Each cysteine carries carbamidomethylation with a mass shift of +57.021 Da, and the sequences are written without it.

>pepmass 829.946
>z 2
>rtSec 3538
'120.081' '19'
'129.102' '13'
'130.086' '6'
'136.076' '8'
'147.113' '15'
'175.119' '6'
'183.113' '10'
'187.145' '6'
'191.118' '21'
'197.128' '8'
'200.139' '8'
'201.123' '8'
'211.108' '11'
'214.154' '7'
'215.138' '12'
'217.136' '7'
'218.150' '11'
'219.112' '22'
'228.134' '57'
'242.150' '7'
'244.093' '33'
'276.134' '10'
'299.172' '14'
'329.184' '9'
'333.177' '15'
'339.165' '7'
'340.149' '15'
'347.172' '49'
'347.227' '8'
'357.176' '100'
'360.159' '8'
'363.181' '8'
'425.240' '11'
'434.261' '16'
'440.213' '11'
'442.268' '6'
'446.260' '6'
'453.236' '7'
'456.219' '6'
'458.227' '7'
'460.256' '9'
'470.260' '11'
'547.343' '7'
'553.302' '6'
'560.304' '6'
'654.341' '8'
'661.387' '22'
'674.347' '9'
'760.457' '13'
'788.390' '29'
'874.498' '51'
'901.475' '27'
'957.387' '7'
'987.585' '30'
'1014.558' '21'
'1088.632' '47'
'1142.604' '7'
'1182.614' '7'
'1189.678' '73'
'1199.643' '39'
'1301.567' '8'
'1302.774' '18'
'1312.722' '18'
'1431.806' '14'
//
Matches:
1. AFQLGQLINNNIDAK: 99%
PTMs: none
Theoretical neutral mass: 1657.8788 Da
Intensity explained: 35%
Cleavages seen: 12 of 14
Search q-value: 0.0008
From protein: Carboxylic ester hydrolase (PSYICH_LOCUS5101, A0A9P0GAY5)
Taxon: Psylliodes chrysocephalus
Measured neutral mass: 1657.877 Da
Order not fixed by the main ion series: A1-F2, G5-Q6
Fragment annotation:
- imm. F, 120.081
- y1-H2O, 129.102
- y1-NH3, 130.086
- y1, 147.113
- a2, 191.118
- y2-H2O, 200.139
- y2-NH3, 201.123
- y2, 218.150
- b2, 219.112
- int(QLG), 299.172
- y3, 333.177
- b3, 347.172
- y4, 446.260
- int(INNN), 456.219
- b4, 460.256
- y5, 560.304
- y6, 674.347
- y7, 788.390
- y8, 901.475
- y9, 1014.558
- y11-NH3, 1182.614
- y11, 1199.643
- y12, 1312.722

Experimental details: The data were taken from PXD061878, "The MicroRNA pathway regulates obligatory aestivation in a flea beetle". The sample was sourced from Psylliodes chrysocephalus. Recorded for this sample: material: whole body, adult females (pool of 4). Proteins were digested with trypsin. Note that the data were acquired on Q Exactive with HCD fragmentation.